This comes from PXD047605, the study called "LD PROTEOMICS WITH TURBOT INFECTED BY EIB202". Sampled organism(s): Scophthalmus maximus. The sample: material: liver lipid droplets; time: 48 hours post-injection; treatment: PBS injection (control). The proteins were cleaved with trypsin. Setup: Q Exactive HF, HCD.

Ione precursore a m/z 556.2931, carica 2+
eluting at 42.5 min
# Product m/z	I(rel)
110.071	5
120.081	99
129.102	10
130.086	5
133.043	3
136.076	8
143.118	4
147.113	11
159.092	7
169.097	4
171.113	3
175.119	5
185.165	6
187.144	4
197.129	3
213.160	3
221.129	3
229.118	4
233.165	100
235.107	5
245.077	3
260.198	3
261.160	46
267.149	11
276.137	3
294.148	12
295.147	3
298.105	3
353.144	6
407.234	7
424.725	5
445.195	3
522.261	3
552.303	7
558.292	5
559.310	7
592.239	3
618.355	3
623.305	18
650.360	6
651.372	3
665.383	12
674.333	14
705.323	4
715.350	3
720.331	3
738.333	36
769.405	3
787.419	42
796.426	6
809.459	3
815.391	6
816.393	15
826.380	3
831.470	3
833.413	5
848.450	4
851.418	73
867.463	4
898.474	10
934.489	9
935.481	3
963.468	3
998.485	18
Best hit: LFLDTDLM[Oxidation]K
How sure: 0.90
Alternatives: none found
Modified residues: oxidation on M8
Chemical formula: C50H82N10O16S
Bond coverage: 8 of 8
Residues the ladder does not order: none
Labelled peaks: a2 (233.165) | Imm-F (120.081) | y7 (851.418) | b2 (261.160) | y7-CH4SO (787.419) | y6 (738.333) | y8 (998.485) | y5 (623.305) | y6-CH4SO (674.333) | y2 (294.148) | y1 (147.113) | y1-H2O (129.102) | y8-CH4SO (934.489) | y3 (407.234) | y5-CH4SO (559.310) | y1-NH3 (130.086) | y7-H2O (833.413) | internal-LD (229.118) | internal-LDTD (445.195) | y4 (522.261) | y2-H2O (276.137)